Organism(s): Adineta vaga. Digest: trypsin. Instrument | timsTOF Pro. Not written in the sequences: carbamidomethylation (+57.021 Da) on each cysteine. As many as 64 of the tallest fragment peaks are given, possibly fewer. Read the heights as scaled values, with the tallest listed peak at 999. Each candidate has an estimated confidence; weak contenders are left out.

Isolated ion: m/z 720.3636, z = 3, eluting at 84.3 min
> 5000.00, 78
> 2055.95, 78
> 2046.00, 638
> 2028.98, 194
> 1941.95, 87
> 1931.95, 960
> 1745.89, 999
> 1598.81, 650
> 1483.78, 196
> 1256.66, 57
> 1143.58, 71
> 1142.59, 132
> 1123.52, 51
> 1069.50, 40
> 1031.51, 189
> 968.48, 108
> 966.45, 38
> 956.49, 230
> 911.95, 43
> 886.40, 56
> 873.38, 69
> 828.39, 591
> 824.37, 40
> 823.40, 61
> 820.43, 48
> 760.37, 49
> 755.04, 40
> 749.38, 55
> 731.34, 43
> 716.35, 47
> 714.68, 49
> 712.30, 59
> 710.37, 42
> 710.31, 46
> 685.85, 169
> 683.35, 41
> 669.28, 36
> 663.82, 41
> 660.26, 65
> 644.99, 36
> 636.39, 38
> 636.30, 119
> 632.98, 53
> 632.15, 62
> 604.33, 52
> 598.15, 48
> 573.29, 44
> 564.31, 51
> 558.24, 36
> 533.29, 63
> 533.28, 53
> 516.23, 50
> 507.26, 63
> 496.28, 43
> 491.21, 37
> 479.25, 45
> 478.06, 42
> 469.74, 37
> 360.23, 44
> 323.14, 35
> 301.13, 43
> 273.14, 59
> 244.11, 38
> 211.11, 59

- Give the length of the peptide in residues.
  Length: 17 residues.

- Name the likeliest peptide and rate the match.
  #1 INWFDLDLSVKPYETYR, 99%

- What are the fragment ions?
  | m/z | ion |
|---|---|
| 211.11 | b(2)-NH3 |
| 273.14 | internal NW-CO |
| 301.13 | internal NW |
| 469.74 | y(7)-H2O(2+) |
| 685.85 | y(11)(2+) |
| 731.34 | y(5) |
| 828.39 | y(6) |
| 956.49 | y(7) |
| 1142.59 | y(9) |
| 1483.78 | y(12) |
| 1598.81 | y(13) |
| 1745.89 | y(14) |
| 1931.95 | y(15) |
| 2028.98 | y(16)-NH3 |
| 2046.00 | y(16) |

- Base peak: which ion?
  m/z 1745.89 is identified as y(14), representing the last 14 residues (FDLDLSVKPYETYR), charge 1+.

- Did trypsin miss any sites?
  Missed sites: 0.

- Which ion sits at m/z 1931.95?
  The ion at m/z 1931.95 is y(15), corresponding to the last 15 residues (WFDLDLSVKPYETYR), charge 1+.

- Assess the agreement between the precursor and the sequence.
  We calculate m/z 720.3651, so the error is -2.1 ppm.